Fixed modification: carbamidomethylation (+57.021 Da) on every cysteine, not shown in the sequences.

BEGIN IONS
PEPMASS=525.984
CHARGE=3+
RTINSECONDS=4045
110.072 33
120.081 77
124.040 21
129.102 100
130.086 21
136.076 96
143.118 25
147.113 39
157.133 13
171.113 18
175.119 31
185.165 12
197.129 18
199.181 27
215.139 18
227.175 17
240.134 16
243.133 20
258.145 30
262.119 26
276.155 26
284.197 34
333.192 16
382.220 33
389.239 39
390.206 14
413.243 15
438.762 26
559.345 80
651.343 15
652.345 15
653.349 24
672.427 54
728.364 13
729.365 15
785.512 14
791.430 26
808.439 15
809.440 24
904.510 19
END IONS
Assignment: YKKEELLLGILEK
Confidence: 99%
PTMs: none | Calculated monoisotopic mass: 1574.9283 Da | Share of listed intensity explained: 50% | Bonds covered: 6 of 12 | Organism: Myxococcus xanthus | Precursor neutral mass: 1574.930 Da | Residues the ladder does not order: Y1-L6, G9-I10
Marked peaks:
147.113 → y1
276.155 → y2
389.239 → y3
559.345 → y5
672.427 → y6
785.512 → y7
791.430 → b6
904.510 → b7
129.102 → y1-H2O
130.086 → y1-NH3
258.145 → y2-H2O
284.197 → internal LLG
413.243 → internal GILE
136.076 → immonium Y

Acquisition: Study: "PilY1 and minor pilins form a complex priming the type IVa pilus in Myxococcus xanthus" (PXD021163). Organism of origin: Myxococcus xanthus DK 1622. Sample details: strain: DK1622 derivative. Protein cleavage by trypsin. Data were collected on Q Exactive.